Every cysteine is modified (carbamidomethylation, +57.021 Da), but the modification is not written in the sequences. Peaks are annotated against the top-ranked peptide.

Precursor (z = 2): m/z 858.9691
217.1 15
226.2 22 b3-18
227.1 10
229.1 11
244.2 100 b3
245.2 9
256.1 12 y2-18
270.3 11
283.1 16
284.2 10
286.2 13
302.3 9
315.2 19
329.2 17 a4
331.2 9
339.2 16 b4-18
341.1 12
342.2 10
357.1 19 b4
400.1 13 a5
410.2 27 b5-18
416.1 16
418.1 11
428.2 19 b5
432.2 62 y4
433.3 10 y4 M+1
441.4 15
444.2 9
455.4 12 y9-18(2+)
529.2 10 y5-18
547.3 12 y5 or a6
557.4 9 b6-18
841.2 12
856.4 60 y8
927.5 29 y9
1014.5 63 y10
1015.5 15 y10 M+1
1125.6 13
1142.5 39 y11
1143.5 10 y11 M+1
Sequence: TAALAFQSAPVLDGTVR - 99%
Theoretical neutral mass: 1715.9206 Da; Precursor error: +1.8 ppm; Backbone bonds with an ion: 8 of 16; Protein match: Putative ABC transporter ATP-binding protein YjkB (yjkB, O34756); Location: 91-107; Measured neutral mass: 1715.924 Da; Residues the ladder does not order: T1-A3, P10-D13, G14-R17

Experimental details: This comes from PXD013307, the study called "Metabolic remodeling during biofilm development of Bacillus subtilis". Taxonomy: Bacillus subtilis subsp. subtilis NCIB 3610 = ATCC 6051 = DSM 10. The sample: strain: NCIB 3610; material: pellicle biofilm cells; time: 28 h. Peptides were produced with trypsin as the protease. Which fragmentation method? HCD. The fragment scans are low resolution (about ±0.5 m/z).